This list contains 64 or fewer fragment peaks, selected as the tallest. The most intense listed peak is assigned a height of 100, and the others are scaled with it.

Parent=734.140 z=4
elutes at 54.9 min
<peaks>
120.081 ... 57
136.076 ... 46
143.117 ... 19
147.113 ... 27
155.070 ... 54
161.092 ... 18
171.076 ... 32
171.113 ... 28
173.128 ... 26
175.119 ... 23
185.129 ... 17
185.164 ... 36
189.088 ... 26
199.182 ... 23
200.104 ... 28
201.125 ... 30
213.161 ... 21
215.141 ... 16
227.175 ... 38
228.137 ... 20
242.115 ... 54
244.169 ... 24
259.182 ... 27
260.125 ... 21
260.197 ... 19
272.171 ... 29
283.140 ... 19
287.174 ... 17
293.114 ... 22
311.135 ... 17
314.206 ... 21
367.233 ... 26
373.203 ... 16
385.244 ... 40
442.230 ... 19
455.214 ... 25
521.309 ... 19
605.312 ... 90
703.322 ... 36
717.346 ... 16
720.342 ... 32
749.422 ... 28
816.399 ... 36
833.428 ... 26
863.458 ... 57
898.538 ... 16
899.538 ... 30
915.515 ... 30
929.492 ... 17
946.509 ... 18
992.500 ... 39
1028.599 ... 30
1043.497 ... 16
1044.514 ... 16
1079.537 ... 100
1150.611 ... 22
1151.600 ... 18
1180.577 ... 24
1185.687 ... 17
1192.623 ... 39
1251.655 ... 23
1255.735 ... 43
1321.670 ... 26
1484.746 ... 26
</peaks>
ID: GLIPMGFAAQLLEAQAATGFLLDPHSHK
Conf.: fairly high, 90%
Modifications: none
Chemical formula: C134H209N35O37S
Bond coverage: 8 of 27
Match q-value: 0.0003
Protein match: Epiplakin 1 (EPPK1, A0A3Q1LMV9)
Protein positions: 1918-1945
Measured neutral mass: 2932.531 Da
Residues the ladder does not order: G1-L2, I3-A17, G19-F20, P24-H27
Marked peaks: 120.081 [immonium F] | 143.117 [a2] | 147.113 [y1] | 171.113 [b2] | 442.230 [LEAQ internal] | 605.312 [y5] | 703.322 [y6-NH3] | 720.342 [y6] | 816.399 [y7-NH3] | 833.428 [y7] | 929.492 [y8-NH3] | 946.509 [y8] | 1150.611 [y10] | 1251.655 [y11]

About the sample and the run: Material from Bos taurus was analysed. Recorded for this sample: strain: Holstein; material: rumen epithelium. The digestion used trypsin. These are HCD spectra acquired on Q Exactive HF.